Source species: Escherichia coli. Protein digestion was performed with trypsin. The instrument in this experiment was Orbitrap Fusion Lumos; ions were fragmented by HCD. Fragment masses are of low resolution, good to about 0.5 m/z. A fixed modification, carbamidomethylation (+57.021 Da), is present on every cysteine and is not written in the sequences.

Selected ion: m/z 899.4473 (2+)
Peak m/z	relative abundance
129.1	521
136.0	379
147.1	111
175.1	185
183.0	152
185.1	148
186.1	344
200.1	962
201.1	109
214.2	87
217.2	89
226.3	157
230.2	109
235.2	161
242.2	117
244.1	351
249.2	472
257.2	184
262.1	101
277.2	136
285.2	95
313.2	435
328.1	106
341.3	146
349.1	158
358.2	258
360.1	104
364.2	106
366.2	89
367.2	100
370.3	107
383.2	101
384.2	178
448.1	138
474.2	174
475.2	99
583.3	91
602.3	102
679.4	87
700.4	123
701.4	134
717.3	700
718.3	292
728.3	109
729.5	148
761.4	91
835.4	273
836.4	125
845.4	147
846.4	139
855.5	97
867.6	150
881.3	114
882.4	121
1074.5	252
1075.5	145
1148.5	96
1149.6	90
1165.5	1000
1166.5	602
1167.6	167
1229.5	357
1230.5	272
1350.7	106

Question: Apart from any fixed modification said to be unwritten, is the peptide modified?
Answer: Yes, record oxidation on M4.

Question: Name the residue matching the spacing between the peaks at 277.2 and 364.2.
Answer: Delta = 87.0; match: serine (S) (residue mass 87.0).

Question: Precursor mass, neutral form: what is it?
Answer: It is 1796.880 Da, since (m/z − 1.00728) × 2 gives that value.

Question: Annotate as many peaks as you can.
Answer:
129.1 → y1-H2O
147.1 → y1
244.1 → y2
249.2 → a2
277.2 → b2
358.2 → y3
364.2 → b3
602.3 → y5-H2O
700.4 → y6-NH3
717.3 → y6
718.3 → y6 iso1
761.4 → y13++
845.4 → y7
1074.5 → y9
1075.5 → y9 iso1

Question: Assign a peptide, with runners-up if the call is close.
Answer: YISM(ox)NVTQKPFDNPK (almost certain)

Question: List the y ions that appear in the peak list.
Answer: y1, y2, y3, y6, y7, y9 and y13.

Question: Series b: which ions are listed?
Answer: b2 and b3.

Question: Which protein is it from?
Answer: Glutathione-binding protein GsiB (gsiB, Q8X6V9), residues 270 to 284.

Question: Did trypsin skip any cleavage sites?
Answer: No missed cleavages.